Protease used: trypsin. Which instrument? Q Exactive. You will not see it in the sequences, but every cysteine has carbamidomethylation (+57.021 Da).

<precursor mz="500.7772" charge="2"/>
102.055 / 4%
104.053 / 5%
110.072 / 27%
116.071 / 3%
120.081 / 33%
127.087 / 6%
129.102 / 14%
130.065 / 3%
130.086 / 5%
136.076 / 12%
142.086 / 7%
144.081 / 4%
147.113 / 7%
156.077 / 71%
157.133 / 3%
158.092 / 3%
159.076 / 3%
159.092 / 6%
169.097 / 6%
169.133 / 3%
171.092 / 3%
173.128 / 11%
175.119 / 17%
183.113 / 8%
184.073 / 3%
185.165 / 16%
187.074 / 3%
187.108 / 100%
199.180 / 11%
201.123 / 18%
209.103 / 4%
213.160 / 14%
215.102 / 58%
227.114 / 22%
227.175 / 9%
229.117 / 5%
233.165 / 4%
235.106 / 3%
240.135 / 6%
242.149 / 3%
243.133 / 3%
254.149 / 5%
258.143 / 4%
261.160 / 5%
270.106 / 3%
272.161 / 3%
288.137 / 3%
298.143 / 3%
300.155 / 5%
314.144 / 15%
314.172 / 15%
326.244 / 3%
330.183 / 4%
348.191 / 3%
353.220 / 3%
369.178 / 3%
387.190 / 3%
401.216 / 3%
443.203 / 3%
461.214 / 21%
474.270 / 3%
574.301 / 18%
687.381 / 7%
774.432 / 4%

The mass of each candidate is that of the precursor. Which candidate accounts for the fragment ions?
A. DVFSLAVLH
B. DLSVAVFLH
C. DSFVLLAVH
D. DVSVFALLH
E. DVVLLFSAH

The answer is E.

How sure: near certain
Ions assigned: 110.072 = Imm-H | 120.081 = Imm-F | 156.077 = y1 | 159.076 = internal-SA | 185.165 = internal-VL-CO | 187.108 = a2 | 199.180 = internal-LL-CO | 209.103 = y2-H2O | 213.160 = internal-VL | 215.102 = b2 | 227.114 = y2 | 227.175 = internal-LL | 233.165 = internal-LF-CO | 235.106 = internal-FS | 261.160 = internal-LF | 314.144 = y3 | 314.172 = b3 | 326.244 = internal-VLL | 330.183 = internal-LFS-H2O | 348.191 = internal-LFS | 443.203 = y4-H2O | 461.214 = y4 | 574.301 = y5 | 687.381 = y6 | 774.432 = b7